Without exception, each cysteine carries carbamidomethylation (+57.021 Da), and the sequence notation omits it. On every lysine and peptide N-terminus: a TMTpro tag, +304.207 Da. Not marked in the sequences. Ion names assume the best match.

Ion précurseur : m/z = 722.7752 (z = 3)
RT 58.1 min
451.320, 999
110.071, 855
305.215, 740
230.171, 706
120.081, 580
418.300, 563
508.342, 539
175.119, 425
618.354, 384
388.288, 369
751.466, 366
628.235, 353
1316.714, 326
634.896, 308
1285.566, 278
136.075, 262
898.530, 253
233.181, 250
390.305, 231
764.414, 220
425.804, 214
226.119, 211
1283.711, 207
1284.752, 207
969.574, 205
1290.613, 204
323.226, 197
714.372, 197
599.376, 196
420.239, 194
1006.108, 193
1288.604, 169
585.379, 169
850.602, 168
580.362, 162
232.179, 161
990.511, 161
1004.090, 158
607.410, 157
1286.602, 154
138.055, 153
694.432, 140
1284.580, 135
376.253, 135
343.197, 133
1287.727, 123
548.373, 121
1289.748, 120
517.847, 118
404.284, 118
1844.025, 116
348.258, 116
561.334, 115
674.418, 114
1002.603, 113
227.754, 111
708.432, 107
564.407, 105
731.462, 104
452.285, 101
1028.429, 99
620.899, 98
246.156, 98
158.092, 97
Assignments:
451.320	y1
508.342	y2
607.410	y3
751.466	y5
898.530	y6
969.574	y7
1316.714	y10
418.300	b1
850.602	b2
425.804	b2++
517.847	b4++
599.376	b5++
634.896	b6++
708.432	b7++
390.305	a1
120.081	imm F
136.075	imm Y
305.215	whole tag
Match: LKPSYAFGSVGK (firm)
Precursor error: +0.4 ppm
Protein match: Peptidyl-prolyl cis-trans isomerase FKBP4 (FKBP4, Q02790)
Organism: Homo sapiens
Peptide ends: one end was not made by the enzyme
Stretches of unproven order: P3-S4, G8-S9

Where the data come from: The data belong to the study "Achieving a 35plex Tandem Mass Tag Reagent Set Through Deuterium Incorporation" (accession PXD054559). Sample organism: Homo sapiens. Experimental condition: material: cells. Digestion of the proteins employed trypsin. The method of fragmentation was HCD.